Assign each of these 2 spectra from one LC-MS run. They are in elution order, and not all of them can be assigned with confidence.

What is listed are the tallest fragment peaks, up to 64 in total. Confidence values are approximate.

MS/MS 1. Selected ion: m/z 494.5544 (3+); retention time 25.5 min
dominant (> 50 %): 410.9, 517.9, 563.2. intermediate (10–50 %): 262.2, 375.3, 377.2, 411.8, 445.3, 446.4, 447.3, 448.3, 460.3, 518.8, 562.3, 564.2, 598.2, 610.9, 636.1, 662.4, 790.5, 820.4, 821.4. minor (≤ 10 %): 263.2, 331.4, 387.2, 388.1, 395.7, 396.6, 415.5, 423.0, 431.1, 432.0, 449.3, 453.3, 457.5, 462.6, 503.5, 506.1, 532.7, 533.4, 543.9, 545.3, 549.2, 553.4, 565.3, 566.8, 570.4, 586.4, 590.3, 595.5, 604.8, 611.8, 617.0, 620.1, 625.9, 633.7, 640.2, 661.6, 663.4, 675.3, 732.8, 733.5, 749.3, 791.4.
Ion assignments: -
Best match: no peptide assigned

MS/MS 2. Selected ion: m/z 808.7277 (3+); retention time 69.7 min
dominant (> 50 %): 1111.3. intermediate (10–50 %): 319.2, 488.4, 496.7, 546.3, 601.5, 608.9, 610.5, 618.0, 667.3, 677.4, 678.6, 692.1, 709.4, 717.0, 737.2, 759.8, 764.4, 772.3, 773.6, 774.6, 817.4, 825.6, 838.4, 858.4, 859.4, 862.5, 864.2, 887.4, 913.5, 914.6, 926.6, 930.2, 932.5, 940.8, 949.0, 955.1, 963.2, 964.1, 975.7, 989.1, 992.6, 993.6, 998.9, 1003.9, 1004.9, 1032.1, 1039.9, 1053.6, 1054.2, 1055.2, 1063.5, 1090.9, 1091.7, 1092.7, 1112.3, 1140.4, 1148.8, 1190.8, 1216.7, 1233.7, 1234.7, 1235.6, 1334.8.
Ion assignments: y3 319.2; y11++ 618.0; b5 677.4; b5 13C 678.6; y6 709.4; b6 774.6; y7 838.4; b8 992.6; b17++ 1003.9; b18++ 1053.6; b9 1091.7; b9 13C 1092.7; b19++ 1111.3; b10 1190.8; y11 1234.7; y11 13C 1235.6; b12 1334.8
Best match: FREMIPFAVVGSDHEYQVN(+0.98)GK (confidence 98%)
Precursor mass error: +1.4 ppm; Share of listed intensity explained: 36%; Cleavages seen: 11 of 20; Protein match: Septin-9 (SEPTIN9, Q9UHD8); Protein's organism: Homo sapiens; Order taken from the database: F1-I5, F7-A8, G11-S12, D13-H14, Y16-Q17, G20-K21

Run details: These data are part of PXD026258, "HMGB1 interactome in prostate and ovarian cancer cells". This one is from Homo sapiens. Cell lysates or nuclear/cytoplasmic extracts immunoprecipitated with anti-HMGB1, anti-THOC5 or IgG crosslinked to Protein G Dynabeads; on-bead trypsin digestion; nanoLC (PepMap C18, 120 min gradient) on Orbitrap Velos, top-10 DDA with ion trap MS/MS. The sample: material: cancer cells. enzyme=trypsin. MS instrument: LTQ Orbitrap Velos | fragmentation: CID. Fragment masses are of low resolution, good to about 0.5 m/z.